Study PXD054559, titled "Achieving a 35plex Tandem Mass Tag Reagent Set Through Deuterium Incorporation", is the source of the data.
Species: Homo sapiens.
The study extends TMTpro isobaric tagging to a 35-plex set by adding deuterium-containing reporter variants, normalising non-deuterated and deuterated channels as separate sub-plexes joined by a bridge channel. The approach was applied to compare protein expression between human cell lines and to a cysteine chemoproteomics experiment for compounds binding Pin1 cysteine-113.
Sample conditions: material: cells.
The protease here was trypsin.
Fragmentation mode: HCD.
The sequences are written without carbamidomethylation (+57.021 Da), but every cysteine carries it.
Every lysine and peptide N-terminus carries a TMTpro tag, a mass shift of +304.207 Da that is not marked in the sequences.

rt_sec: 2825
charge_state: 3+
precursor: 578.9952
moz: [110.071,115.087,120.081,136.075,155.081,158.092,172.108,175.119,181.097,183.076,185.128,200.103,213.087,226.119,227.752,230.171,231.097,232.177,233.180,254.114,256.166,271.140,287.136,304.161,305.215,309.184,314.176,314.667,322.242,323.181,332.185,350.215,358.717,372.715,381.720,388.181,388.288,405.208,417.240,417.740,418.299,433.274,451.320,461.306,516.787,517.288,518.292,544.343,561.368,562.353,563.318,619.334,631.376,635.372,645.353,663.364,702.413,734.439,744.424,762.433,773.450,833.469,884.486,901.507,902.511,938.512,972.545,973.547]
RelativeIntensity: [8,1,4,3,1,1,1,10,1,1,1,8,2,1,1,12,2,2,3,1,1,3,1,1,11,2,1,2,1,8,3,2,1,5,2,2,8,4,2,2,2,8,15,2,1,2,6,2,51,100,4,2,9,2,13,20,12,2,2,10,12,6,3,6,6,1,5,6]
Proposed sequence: QETVAQAALLTER selected as M+1
Match confidence: fairly high
Modifications: only the fixed ones
Monoisotopic mass: 1732.9644 Da
Observed mass: 1733.964 Da (M+1 peak)
Order not fixed by the main ion series: E2-T3
Peak assignments: 158.092 -> y1-NH3 | 175.119 -> y1 | 256.166 -> AAL internal | 271.140 -> AQA internal | 287.136 -> y2-NH3 | 304.161 -> y2 | 305.215 -> intact tag | 388.181 -> y3-NH3 | 405.208 -> y3 | 433.274 -> b1 | 518.292 -> y4 | 631.376 -> y5 | 635.372 -> a3 | 645.353 -> b3-H2O | 663.364 -> b3 | 702.413 -> y6 | 734.439 -> a4 | 744.424 -> b4-H2O | 762.433 -> b4 | 773.450 -> y7 | 833.469 -> b5 | 884.486 -> y8-NH3 | 901.507 -> y8 | 902.511 -> y8+i | 972.545 -> y9 | 973.547 -> y9+i